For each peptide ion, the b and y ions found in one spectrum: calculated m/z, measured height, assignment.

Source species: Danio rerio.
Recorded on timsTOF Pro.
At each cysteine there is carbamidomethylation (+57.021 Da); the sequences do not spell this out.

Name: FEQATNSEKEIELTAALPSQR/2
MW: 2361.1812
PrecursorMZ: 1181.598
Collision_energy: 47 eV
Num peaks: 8
487.262 97 y4
671.383 79 y6
691.305 19 b6
742.421 47 y7
956.552 35 y9
1035.474 100 b9
1085.595 35 y10
1455.817 55 y13

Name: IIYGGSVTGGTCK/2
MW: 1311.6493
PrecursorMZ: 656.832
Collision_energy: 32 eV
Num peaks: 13
227.175 22 b2
390.239 73 b3
408.191 100 y3
465.213 49 y4
504.282 47 b5
522.234 65 y5
623.282 39 y6
722.350 49 y7
809.382 47 y8
866.404 18 y9
923.425 78 y10
1006.520 22 b11
1086.488 84 y11

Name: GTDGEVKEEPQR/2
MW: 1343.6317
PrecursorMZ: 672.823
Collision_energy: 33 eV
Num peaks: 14
303.178 77 y2
400.230 100 y3
460.167 19 b5
529.273 14 y4
559.236 75 b6
658.315 39 y5
786.410 94 y6
816.373 17 b8
885.479 19 y7
945.416 61 b9
1014.521 53 y8
1071.543 16 y9
1170.527 14 b11
1186.570 48 y10

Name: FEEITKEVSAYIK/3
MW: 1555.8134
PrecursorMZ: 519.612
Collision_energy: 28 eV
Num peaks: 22
260.197 19 y2
277.118 17 b2
406.161 36 b3
423.260 52 y3
439.219 40 b7 2+
469.271 56 y8 2+
494.297 75 y4
519.245 15 b4
519.795 34 y9 2+
576.337 31 y10 2+
581.329 37 y5
620.293 43 b5
640.858 22 y11 2+
649.319 19 b11 2+
680.398 100 y6
705.380 40 y12 2+
705.861 60 b12 2+
748.388 18 b6
809.440 7 y7
877.430 50 b7
937.535 31 y8
1038.583 31 y9

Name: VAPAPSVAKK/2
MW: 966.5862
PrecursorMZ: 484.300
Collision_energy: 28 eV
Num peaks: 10
268.166 8 b3
275.208 9 y2
346.245 20 y3
445.313 3 y4
523.287 16 b6
532.345 21 y5
629.398 100 y6
700.435 38 y7
797.488 24 y8
868.525 7 y9

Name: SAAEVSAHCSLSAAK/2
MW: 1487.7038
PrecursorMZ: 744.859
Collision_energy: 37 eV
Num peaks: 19
230.114 27 b3
289.187 33 y3
359.156 100 b4
376.219 76 y4
458.225 23 b5
489.303 30 y5
545.257 54 b6
576.335 37 y6
616.294 47 b7
736.366 66 y7
753.353 22 b8
873.425 29 y8
913.383 20 b9
944.462 35 y9
1031.494 38 y10
1113.499 10 b11
1130.562 17 y11
1200.531 20 b12
1342.606 10 b14